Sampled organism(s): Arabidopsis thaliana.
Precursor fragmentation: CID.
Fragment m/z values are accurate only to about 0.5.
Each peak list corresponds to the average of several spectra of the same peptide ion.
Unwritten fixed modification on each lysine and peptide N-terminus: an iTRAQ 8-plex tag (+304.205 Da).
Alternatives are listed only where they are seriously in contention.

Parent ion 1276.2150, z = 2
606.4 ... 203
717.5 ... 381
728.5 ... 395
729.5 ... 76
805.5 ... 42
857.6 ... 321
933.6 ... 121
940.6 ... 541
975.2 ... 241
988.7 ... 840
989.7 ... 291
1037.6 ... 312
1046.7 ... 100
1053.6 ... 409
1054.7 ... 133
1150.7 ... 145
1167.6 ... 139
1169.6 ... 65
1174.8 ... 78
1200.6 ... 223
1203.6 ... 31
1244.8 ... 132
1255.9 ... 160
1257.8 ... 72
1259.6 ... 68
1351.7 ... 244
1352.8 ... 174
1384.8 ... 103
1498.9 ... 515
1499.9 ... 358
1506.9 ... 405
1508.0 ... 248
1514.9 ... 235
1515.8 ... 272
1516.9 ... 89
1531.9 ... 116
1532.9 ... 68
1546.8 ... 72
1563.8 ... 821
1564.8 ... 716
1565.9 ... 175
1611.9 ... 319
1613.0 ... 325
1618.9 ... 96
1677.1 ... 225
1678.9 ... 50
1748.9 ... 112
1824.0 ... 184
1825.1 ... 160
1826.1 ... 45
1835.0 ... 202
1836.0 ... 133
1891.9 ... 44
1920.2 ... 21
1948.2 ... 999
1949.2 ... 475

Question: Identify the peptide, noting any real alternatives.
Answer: DIAISAIGPIQDLPDYNK
ID confidence: 99%

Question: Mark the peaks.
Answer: y3 (728.5); y5 (940.6); y6 (1053.6); y10 (1506.9); y11 (1563.8); y12 (1677.1); y14 (1835.0); y15 (1948.2); b4 (717.5); b7 (988.7); b10 (1255.9); b12 (1498.9); b13 (1611.9); b15 (1824.0); y7-H2O (1150.7); y11-NH3 (1546.8); b6-H2O (857.6); y3 isotope (729.5); b7 isotope (989.7); y6 isotope (1054.7); b12 isotope (1499.9); y10 isotope (1508.0); y11 isotope (1564.8); b13 isotope (1613.0); b15 isotope (1825.1); y14 isotope (1836.0); y15 isotope (1949.2)

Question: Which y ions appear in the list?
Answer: y3, y5, y6, y10, y11, y12, y14 and y15.